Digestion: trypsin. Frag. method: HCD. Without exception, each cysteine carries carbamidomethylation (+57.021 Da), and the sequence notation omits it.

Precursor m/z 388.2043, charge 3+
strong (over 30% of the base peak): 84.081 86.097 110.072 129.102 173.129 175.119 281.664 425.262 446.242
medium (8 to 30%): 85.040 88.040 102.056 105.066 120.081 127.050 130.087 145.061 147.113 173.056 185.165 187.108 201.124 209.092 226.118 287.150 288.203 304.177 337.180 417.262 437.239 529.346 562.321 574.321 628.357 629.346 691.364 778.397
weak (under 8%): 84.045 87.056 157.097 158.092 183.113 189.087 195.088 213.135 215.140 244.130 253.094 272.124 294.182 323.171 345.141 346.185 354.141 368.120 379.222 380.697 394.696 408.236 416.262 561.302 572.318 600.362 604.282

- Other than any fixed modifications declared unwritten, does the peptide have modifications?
  No, none.

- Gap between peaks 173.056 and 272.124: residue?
  Observed 99.068, residue mass 99.068, matched to valine (V).

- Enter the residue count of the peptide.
  The peptide has 10 residues.

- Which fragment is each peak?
  y(1) +R: 175.119
y(2) +I: 288.203
y(3) +H: 425.262
y(3)++: 213.135
y(4) +H: 562.321
y(4)++: 281.664
y(5) +E: 691.364
y(5)++: 346.185
y(6) +S: 778.397
y(7)++ +L: 446.242
b(2) +DG: 173.056
b(3) +V: 272.124
y(1)-NH3: 158.092
y(3)-NH3: 408.236
y(5)-H2O++: 337.180
y(6)-H2O++: 380.697
y(7)-H2O++: 437.239
a(1): 88.040
a(2): 145.061
a(3): 244.130
internal GV-CO: 129.102
internal GV: 157.097
internal LS-CO: 173.129
internal LS-H2O: 183.113
internal LS: 201.124
internal SEH: 354.141
imm E-H2O: 84.045
imm L/I: 86.097
imm E: 102.056
imm H: 110.072

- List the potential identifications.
  1. DGVLSEHHIR, confident